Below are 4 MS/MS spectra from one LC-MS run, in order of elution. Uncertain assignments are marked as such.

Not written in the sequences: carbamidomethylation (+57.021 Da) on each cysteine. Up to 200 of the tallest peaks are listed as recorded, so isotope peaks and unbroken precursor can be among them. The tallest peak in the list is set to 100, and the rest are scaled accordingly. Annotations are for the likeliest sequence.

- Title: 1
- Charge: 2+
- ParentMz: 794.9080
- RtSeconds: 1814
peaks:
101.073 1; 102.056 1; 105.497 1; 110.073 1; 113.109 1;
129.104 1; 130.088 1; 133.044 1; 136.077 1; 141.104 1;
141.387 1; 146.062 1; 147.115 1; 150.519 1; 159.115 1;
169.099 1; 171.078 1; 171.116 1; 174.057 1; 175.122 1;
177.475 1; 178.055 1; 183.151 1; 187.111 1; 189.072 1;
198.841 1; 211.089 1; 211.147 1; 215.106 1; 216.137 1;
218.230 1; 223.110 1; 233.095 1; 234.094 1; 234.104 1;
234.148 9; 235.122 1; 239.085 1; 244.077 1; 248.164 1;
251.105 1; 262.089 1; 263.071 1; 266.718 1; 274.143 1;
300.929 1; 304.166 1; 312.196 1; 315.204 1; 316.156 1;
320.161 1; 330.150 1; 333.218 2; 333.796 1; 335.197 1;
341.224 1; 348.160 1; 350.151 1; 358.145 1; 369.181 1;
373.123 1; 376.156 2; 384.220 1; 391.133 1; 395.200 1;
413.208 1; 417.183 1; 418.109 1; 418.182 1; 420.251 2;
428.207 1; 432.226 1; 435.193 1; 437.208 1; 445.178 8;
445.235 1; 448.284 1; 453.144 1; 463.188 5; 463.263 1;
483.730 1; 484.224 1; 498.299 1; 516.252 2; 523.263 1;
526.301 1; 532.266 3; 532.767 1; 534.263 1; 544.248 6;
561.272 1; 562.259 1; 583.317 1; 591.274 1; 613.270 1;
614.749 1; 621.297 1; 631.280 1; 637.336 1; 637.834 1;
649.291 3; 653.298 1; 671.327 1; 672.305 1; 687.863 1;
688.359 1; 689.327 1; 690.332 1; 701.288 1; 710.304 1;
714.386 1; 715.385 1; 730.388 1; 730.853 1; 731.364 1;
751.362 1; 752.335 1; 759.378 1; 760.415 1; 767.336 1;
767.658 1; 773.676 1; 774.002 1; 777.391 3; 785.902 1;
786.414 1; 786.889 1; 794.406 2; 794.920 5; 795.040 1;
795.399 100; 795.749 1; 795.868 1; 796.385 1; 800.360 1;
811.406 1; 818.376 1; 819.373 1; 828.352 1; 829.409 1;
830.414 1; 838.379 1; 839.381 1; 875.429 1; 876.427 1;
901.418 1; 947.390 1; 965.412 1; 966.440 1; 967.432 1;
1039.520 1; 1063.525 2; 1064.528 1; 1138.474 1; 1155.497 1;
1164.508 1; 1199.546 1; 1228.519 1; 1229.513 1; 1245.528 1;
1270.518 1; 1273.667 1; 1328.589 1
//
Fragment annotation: 147.115 y1 | 341.224 y3 | 714.386 y6 | 829.409 y7 | 1063.525 y9 | 532.266 y9++ | 1273.667 y11 | 637.336 y11++ | 687.863 y12++ | 215.106 b2 | 316.156 b3 | 413.208 b4 | 526.301 b5 | 760.415 b7 | 875.429 b8 | 129.104 y1-H2O | 130.088 y1-NH3 | 395.200 b4-H2O | 187.111 a2 | 498.299 a5 | 785.902 precursor-H2O++ | 110.073 Imm-H | 133.044 Imm-C(cam) | 532.767 y9++ isotope | 637.834 y11++ isotope | 688.359 y12++ isotope | 715.385 y6 isotope | 830.414 y7 isotope | 876.427 b8 isotope | 1064.528 y9 isotope
Top hit: DVTPIPHN[Deamidated]GCRPPK (good)

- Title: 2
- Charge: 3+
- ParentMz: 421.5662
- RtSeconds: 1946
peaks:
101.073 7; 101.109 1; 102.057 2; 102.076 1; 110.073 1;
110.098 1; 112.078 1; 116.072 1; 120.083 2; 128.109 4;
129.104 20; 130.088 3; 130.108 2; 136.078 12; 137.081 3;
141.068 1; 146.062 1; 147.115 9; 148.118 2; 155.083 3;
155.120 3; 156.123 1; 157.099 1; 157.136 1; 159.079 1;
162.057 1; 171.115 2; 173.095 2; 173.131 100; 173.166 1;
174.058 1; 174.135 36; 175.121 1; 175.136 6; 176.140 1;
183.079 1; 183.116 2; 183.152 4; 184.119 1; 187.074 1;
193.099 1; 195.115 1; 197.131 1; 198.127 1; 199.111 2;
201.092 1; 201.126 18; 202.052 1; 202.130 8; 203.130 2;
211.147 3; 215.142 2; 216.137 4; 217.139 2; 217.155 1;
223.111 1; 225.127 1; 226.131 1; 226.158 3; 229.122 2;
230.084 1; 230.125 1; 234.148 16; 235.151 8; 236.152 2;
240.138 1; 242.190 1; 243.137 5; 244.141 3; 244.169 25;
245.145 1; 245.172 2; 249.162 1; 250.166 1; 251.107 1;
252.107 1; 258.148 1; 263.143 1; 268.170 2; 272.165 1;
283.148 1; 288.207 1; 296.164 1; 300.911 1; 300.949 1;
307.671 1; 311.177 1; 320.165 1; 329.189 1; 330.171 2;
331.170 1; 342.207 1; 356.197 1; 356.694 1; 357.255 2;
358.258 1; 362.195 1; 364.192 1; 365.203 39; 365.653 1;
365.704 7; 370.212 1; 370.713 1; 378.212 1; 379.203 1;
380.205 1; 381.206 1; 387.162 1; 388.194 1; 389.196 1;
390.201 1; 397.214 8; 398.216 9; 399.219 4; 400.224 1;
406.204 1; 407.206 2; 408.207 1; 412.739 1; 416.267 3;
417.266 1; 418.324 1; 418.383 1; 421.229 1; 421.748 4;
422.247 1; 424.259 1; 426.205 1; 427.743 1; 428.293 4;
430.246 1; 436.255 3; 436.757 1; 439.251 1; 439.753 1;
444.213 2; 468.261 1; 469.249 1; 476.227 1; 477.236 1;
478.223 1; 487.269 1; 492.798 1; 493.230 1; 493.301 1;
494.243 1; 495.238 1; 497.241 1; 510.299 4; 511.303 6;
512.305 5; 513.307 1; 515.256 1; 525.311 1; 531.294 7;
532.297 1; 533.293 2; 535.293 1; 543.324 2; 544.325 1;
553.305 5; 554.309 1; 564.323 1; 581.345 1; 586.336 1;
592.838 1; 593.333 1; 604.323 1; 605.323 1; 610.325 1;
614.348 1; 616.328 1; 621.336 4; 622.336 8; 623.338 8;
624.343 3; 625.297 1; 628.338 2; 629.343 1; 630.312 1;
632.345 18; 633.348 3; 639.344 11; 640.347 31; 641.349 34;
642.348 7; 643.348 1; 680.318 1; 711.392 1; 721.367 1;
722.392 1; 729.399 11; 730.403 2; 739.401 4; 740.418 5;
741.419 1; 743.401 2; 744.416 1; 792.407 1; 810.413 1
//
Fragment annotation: 175.121 y1 | 729.399 y6 | 365.203 y6++ | 201.126 b2 | 258.148 b3 | 630.312 b7 | 743.401 b8 | 183.116 b2-H2O | 240.138 b3-H2O | 515.256 b6-H2O | 173.131 a2 | 421.229 precursor+++ | 184.119 b2-H2O isotope | 365.704 y6++ isotope | 730.403 y6 isotope
Top hit: SLGSSTPINMVR isolated at M+1 (tentative)

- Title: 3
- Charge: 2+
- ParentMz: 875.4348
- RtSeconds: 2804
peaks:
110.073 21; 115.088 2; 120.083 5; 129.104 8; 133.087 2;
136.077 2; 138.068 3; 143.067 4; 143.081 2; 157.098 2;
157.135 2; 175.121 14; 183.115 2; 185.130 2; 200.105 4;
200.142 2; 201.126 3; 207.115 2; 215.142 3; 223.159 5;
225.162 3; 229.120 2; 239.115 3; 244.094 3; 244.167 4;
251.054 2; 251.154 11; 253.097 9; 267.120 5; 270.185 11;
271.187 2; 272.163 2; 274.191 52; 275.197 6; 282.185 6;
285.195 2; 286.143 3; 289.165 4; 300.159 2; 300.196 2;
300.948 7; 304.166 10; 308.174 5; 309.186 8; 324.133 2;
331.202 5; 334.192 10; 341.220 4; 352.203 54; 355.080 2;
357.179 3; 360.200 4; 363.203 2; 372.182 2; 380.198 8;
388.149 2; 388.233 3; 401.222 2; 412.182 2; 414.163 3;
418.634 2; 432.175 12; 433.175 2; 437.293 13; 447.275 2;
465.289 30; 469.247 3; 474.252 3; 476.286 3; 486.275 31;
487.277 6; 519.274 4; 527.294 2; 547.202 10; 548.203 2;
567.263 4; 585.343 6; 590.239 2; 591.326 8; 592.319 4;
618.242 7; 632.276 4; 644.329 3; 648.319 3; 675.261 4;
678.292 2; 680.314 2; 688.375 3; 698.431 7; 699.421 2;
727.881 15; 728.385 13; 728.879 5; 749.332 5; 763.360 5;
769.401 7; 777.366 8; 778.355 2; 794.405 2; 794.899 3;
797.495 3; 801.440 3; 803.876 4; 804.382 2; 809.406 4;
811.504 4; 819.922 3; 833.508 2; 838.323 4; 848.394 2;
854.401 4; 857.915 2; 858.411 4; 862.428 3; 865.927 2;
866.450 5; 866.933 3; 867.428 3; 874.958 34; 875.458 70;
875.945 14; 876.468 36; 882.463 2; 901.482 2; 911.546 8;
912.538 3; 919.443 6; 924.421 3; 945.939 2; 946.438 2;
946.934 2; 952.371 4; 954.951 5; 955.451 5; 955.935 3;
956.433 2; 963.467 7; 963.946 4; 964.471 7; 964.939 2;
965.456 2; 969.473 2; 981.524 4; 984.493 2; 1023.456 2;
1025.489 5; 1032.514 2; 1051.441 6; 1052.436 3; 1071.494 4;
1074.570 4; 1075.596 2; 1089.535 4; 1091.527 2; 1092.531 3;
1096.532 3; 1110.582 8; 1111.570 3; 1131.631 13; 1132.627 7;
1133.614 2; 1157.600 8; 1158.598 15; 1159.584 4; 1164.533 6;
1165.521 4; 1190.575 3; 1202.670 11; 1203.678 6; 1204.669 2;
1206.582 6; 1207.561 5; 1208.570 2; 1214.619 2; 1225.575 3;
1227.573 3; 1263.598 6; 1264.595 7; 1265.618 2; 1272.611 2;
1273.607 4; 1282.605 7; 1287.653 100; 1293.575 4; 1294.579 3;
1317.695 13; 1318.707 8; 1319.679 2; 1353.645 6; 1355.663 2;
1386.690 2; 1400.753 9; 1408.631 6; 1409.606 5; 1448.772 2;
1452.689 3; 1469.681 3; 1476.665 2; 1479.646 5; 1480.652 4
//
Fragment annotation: 175.121 y1 | 274.191 y2 | 486.275 y4 | 585.343 y5 | 698.431 y6 | 797.495 y7 | 911.546 y8 | 1131.631 y10 | 1202.670 y11 | 1317.695 y12 | 727.881 y13++ | 809.406 y14++ | 432.175 b3 | 547.202 b4 | 618.242 b5 | 675.261 b6 | 838.323 b7 | 952.371 b8 | 1051.441 b9 | 1164.533 b10 | 1263.598 b11 | 469.247 y4-NH3 | 447.275 y8-H2O++ | 414.163 b3-H2O | 267.120 a2 | 865.927 precursor-H2O++ | 244.094 DAG internal | 324.133 HDA internal | 110.073 Imm-H | 136.077 Imm-Y | 275.197 y2 isotope | 433.175 b3 isotope | 487.277 y4 isotope | 548.203 b4 isotope | 728.385 y13++ isotope | 1052.436 b9 isotope | 1132.627 y10 isotope | 1203.678 y11 isotope | 1264.595 b11 isotope | 1318.707 y12 isotope
Top hit: MYHDAGYNVLVPDVR isolated at M+1 (firm)

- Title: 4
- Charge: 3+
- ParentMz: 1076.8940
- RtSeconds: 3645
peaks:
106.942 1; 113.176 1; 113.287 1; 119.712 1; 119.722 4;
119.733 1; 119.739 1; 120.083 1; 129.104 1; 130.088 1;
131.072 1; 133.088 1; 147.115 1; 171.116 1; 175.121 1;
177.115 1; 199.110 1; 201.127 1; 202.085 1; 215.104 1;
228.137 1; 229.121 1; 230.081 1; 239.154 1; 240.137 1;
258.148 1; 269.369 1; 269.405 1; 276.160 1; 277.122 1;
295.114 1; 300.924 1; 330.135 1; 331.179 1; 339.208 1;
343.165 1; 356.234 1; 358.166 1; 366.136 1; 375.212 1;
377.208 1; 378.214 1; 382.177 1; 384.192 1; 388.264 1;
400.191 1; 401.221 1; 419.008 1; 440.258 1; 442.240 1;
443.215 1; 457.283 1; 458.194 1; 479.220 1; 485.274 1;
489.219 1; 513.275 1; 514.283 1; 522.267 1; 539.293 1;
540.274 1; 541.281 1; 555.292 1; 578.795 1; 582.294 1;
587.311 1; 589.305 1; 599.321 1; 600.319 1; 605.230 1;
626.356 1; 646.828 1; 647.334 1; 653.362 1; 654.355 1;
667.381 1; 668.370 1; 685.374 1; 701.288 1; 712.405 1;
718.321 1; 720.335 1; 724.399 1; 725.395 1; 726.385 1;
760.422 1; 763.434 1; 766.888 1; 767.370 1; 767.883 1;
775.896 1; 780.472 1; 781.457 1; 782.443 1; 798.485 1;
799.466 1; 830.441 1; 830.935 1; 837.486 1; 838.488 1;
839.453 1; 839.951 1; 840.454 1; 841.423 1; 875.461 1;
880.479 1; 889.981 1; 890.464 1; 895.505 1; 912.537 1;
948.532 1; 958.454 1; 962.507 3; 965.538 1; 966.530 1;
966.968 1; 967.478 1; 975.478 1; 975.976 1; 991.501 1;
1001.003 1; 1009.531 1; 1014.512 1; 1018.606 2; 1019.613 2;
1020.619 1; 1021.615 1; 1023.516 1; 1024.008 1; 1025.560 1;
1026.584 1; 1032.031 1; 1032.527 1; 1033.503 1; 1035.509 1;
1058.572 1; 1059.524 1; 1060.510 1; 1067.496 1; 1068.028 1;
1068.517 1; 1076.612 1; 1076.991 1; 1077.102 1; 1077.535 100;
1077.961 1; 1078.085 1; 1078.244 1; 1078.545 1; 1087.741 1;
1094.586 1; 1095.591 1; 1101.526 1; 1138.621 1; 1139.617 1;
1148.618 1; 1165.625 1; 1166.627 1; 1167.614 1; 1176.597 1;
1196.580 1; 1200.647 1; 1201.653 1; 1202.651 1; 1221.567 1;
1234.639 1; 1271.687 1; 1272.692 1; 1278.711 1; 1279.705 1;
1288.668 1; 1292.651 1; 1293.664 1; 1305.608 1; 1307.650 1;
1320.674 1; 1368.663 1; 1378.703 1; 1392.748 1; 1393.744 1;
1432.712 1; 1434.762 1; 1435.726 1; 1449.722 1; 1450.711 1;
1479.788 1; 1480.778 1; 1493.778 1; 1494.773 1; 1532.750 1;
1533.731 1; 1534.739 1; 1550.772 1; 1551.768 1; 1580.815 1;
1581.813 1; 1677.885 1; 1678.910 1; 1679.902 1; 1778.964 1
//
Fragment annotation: 147.115 y1 | 276.160 y2 | 377.208 y3 | 540.274 y4 | 653.362 y5 | 724.399 y6 | 837.486 y7 | 965.538 y8 | 1094.586 y9 | 1165.625 y10 | 1278.711 y11 | 1392.748 y12 | 1479.788 y13 | 1580.815 y14 | 1677.885 y15 | 839.453 y15++ | 1778.964 y16 | 889.981 y16++ | 356.234 b3 | 457.283 b4 | 798.485 b7 | 912.537 b8 | 1026.584 b9 | 587.311 b10++ | 1320.674 b11 | 1449.722 b12 | 1550.772 b13 | 775.896 b13++ | 975.478 b17++ | 1032.031 b18++ | 129.104 y1-H2O | 130.088 y1-NH3 | 258.148 y2-H2O | 522.267 y4-H2O | 830.441 y15-H2O++ | 830.935 y15-NH3++ | 239.154 b2-H2O | 240.137 b2-NH3 | 339.208 b3-NH3 | 440.258 b4-NH3 | 555.292 b5-NH3 | 667.381 b6-H2O | 668.370 b6-NH3 | 780.472 b7-H2O | 781.457 b7-NH3 | 895.505 b8-NH3 | 1009.531 b9-NH3 | 578.795 b10-NH3++ | 1432.712 b12-NH3 | 1532.750 b13-H2O | 1533.731 b13-NH3 | 766.888 b13-H2O++ | 767.370 b13-NH3++ | 966.968 b17-NH3++ | 1023.516 b18-NH3++ | 400.191 PTSN internal | 489.219 LNNM[Oxidation] internal | 513.275 PTSNI internal | 120.083 Imm-F | 378.214 y3 isotope | 514.283 PTSNI internal isotope | 541.281 y4 isotope | 838.488 y7 isotope | 839.951 y15++ isotope | 840.454 y15++ 2nd isotope | 967.478 b17-NH3++ isotope | 975.976 b17++ isotope | 1024.008 b18-NH3++ isotope | 1032.527 b18++ isotope | 1095.591 y9 isotope | 1166.627 y10 isotope | 1279.705 y11 isotope | 1393.744 y12 isotope | 1534.739 b13-NH3 isotope | 1551.768 b13 isotope | 1581.813 y14 isotope
Top hit: QKVTDLLNNM[Oxidation]FETPTSNIAEQIAIYTEK isolated at M+1 (firm)

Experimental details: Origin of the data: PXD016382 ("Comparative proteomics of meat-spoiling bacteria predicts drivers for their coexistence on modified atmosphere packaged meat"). Experimental condition: material: bacterial cells; medium: meat simulation medium; time: exponential growth phase. For digestion, trypsin was used. The measurements used Q Exactive HF-X as the mass spectrometer and HCD for fragmentation.